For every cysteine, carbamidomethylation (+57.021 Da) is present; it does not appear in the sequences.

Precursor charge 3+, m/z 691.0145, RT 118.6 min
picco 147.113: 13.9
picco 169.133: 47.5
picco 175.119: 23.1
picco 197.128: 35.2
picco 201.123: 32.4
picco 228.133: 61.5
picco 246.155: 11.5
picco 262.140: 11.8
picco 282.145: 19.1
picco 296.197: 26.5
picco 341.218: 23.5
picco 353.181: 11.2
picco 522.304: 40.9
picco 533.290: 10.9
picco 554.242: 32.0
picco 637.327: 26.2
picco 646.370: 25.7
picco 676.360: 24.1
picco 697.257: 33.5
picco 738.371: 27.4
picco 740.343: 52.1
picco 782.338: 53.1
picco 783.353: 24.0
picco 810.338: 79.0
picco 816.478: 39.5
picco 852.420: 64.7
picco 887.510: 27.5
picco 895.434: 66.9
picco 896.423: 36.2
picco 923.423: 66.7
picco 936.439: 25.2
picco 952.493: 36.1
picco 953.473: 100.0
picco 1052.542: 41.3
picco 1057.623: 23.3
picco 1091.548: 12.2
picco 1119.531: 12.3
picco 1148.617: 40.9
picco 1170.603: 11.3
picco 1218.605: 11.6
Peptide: TADQAGMIIPVVISVYEDK with a sodium ion in place of a proton (+21.982 Da); the site is not settled, 0.90
Annotation: 147.11: y(1) +K | 262.14: y(2) +D | 554.24: y(4) +YE | 740.34: y(6) +SV | 952.49: y(8) +VI | 1148.62: y(10) +PV | 697.26: b(7) | 810.34: b(8) +I | 923.42: b(9) +I | 1119.53: b(11) +PV | 1218.61: b(12) +V | 1091.55: a(11) | 296.20: PVV internal

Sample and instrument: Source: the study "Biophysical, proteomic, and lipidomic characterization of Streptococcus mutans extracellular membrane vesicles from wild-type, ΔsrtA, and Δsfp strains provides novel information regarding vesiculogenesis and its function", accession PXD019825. Species of origin: Streptococcus mutans serotype C. Digestion was done with trypsin. For these measurements the instrument was Q Exactive HF.